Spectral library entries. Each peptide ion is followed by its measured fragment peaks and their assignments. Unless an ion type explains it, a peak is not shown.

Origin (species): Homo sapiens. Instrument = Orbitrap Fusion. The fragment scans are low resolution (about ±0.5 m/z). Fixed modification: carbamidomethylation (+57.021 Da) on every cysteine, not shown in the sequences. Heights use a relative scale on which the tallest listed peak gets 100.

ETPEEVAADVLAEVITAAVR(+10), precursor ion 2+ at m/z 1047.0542
185.18 ... 17 [y(1)]
284.17 ... 7 [y(2)]
310.15 ... 8 [b(3)-H2O]
328.11 ... 11 [b(3)]
355.23 ... 14 [y(3)]
426.28 ... 14 [y(4)]
439.19 ... 11 [b(4)-H2O]
527.30 ... 25 [y(5)]
528.31 ... 10 [y(5) M+1]
568.22 ... 22 [b(5)-H2O]
586.25 ... 10 [b(5)]
640.41 ... 22 [y(6)]
641.40 ... 12 [y(6) M+1]
667.29 ... 18 [b(6)-H2O]
668.27 ... 9 [b(6)-H2O M+1]
685.30 ... 13 [b(6)]
738.34 ... 12 [b(7)-H2O]
739.44 ... 27 [y(7)]
740.42 ... 14 [y(7) M+1]
827.27 ... 8 [b(8)]
868.49 ... 28 [y(8)]
869.47 ... 19 [y(8) M+1]
932.24 ... 11 [y(18) 2+]
939.54 ... 58 [y(9)]
940.51 ... 36 [y(9) M+1]
1052.59 ... 80 [y(10)]
1053.59 ... 47 [y(10) M+1]
1151.65 ... 42 [y(11)]
1152.65 ... 28 [y(11) M+1]
1266.63 ... 64 [y(12)]
1267.65 ... 52 [y(12) M+1]
1337.64 ... 68 [y(13)]
1338.64 ... 67 [y(13) M+1]
1408.70 ... 100 [y(14)]
1409.70 ... 96 [y(14) M+1]
1507.77 ... 27 [y(15)]
1636.83 ... 9 [y(16)]
Certainty: 0.99

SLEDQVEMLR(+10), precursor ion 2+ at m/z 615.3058
167.05 ... 3 [y(1)-H2O]
173.10 ... 100 [a(2)]
183.09 ... 2 [b(2)-H2O]
185.09 ... 16 [y(1)]
201.07 ... 28 [b(2)]
280.15 ... 4 [y(2)-H2O]
298.16 ... 7 [y(2)]
312.13 ... 2 [b(3)-H2O]
330.14 ... 3 [b(3)]
411.19 ... 3 [y(3)-H2O]
429.24 ... 14 [y(3)]
430.19 ... 3 [y(3) M+1]
445.16 ... 2 [b(4)]
540.27 ... 4 [y(4)-H2O]
558.29 ... 28 [y(4)]
559.24 ... 5 [y(4) M+1]
657.34 ... 20 [y(5)]
658.33 ... 6 [y(5) M+1]
767.35 ... 4 [y(6)-H2O]
768.39 ... 10 [y(6)-NH3]
769.35 ... 2 [y(6)-NH3 M+1]
785.38 ... 22 [y(6)]
786.32 ... 8 [y(6) M+1]
883.37 ... 2 [y(7)-NH3]
900.40 ... 35 [y(7)]
901.43 ... 17 [y(7) M+1]
1011.45 ... 7 [y(8)-H2O]
1028.43 ... 2 [b(9)-NH3]
1029.42 ... 42 [y(8)]
1030.43 ... 28 [y(8) M+1]
Certainty: 0.99